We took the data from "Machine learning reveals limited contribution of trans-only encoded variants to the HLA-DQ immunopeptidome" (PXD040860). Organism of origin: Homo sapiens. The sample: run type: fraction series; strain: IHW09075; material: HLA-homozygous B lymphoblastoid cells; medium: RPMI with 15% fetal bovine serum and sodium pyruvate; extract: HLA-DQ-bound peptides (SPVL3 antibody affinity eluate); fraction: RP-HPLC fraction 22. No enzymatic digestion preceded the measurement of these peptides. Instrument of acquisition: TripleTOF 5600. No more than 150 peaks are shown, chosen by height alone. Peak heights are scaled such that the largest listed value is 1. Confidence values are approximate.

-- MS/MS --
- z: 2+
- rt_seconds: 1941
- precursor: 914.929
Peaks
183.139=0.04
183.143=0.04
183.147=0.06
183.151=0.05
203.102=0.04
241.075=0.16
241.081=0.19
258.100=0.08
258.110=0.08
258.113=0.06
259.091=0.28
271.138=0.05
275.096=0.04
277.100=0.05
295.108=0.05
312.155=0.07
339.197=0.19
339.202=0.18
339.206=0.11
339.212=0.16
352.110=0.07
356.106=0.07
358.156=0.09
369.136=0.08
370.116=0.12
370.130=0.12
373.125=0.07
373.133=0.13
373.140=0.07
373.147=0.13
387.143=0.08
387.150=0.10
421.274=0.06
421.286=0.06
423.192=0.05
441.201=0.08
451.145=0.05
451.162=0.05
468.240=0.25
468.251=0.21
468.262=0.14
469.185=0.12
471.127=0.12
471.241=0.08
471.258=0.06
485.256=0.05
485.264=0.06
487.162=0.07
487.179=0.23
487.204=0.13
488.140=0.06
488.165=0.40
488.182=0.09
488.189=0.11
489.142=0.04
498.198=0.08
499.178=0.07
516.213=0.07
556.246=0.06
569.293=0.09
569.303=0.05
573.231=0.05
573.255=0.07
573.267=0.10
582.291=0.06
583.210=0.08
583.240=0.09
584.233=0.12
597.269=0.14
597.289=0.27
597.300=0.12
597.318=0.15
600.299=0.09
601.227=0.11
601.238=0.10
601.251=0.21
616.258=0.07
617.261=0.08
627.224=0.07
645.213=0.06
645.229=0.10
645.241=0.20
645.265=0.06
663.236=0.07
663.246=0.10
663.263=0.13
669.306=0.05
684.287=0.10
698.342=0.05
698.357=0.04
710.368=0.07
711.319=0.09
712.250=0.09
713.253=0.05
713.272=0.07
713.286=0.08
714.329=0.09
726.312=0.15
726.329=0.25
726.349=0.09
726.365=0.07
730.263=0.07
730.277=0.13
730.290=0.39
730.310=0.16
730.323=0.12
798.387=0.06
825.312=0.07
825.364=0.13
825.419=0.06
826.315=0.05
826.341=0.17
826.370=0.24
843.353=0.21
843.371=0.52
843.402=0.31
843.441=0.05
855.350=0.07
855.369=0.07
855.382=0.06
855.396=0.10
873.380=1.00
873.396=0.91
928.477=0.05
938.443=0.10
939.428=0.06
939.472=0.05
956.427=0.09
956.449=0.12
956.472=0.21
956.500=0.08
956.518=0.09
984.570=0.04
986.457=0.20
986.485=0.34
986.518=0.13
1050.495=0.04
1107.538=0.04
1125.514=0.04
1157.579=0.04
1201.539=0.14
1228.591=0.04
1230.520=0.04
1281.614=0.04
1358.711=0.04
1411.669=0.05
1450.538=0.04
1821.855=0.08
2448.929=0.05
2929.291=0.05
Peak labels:
277.100,y2
663.246,y5
873.380,y7
986.457,y8
1228.591,y10
373.133,b3
488.165,b4
601.251,b5
730.290,b6
843.371,b7
956.449,b8
259.091,y2-H2O
645.241,y5-H2O
855.369,y7-H2O
356.106,b3-NH3
471.127,b4-NH3
583.240,b5-H2O
584.233,b5-NH3
713.272,b6-NH3
825.364,b7-H2O
826.341,b7-NH3
938.443,b8-H2O
939.428,b8-NH3
573.255,a5
339.202,int(PIQ)
358.156,int(EDI)
369.136,int(QEE-H2O)
387.150,int(QEE)
468.240,int(PIQE)
471.241,int(DIEI)
487.204,int(EEDI)
597.289,int(PIQEE)
726.329,int(PIQEEE)
Peptide candidates:
1) NEEDIEIIPIQEEEE, 0.99
Modifications: none | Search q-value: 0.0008 | Source protein: B-lymphocyte antigen CD20 (MS4A1, P11836) | Order not shown by the fragments: N1-E3, P9-I10, Q11-E13